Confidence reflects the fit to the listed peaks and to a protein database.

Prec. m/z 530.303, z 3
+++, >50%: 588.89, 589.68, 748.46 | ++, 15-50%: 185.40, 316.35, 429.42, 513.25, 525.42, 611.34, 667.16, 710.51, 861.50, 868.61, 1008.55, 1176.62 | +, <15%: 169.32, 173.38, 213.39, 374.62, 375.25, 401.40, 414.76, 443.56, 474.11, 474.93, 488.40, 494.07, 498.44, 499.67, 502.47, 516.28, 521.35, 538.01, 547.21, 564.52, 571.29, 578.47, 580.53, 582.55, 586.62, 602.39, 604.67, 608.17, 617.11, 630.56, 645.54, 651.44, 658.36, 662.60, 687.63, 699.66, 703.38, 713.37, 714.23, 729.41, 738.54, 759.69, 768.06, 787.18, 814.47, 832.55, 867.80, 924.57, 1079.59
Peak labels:
b10²⁺ 513.25
y5-NH3 547.21
y11²⁺ 588.89
y12²⁺ 645.54
y6 651.44
y14²⁺ 738.54
y7 748.46
y8 861.50
y9 1008.55
y10 1079.59
y11 1176.62
Best hit: LVSLPAFLPSDSSKK, probability 0.99
Share of listed intensity explained: 31%; Bond coverage: 9 of 14; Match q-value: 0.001; Protein: PDZ and LIM domain protein 7 (PDLIM7, A0ABM5FKV2); Location: 194-208; Neutral mass: 1587.887 Da; Order not shown by the fragments: V2-S3, D11-K15

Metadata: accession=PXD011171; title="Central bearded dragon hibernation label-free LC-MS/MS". Taxonomy: Pogona vitticeps. The protease here was trypsin. Run on Orbitrap Fusion Lumos. Fragment m/z values are accurate only to about 0.5.